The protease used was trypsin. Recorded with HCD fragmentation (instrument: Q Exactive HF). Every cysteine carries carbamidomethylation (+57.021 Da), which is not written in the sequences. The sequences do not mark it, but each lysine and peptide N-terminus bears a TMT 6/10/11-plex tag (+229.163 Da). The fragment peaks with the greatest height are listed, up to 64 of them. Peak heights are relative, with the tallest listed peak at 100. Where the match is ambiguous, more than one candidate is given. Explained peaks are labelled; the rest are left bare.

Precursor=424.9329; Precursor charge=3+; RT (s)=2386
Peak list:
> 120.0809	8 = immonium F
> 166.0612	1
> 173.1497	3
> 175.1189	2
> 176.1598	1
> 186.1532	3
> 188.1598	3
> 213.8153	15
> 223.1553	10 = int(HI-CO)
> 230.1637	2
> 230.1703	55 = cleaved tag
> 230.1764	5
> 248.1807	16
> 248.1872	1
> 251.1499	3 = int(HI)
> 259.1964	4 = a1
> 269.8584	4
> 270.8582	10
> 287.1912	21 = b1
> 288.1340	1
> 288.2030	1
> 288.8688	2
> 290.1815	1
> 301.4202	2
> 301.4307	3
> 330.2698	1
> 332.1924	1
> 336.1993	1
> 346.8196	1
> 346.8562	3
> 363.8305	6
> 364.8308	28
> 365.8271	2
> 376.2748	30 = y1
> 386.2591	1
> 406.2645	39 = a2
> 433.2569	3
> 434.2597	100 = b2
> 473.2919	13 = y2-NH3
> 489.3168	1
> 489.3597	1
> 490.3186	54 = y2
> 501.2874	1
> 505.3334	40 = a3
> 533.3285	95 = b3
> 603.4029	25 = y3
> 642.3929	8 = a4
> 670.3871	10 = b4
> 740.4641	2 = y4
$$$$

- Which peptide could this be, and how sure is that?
  GFVHINK [99%]

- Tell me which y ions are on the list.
  y1, y2, y3 and y4.